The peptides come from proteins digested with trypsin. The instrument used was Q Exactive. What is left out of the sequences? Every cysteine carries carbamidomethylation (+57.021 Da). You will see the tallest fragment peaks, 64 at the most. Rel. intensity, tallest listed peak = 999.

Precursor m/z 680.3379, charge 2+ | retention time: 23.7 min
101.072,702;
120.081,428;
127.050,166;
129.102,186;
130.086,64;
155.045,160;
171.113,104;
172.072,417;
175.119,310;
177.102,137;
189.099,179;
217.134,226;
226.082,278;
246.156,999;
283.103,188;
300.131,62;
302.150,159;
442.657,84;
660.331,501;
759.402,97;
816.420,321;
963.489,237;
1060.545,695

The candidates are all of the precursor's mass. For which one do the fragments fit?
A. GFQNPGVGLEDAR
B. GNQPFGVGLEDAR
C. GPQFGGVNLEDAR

GNQPFGVGLEDAR (B). The counts of b and y ions that match are 5 for A, 9 for B and 3 for C.

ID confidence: secure
Marked peaks: 175.119 is y1 | 246.156 is y2 | 660.331 is y6 | 759.402 is y7 | 816.420 is y8 | 963.489 is y9 | 1060.545 is y10 | 172.072 is b2 | 300.131 is b3 | 155.045 is b2-17 | 283.103 is b3-17 | 171.113 is GL internal | 302.150 is PFG internal | 101.072 is imm Q | 120.081 is imm F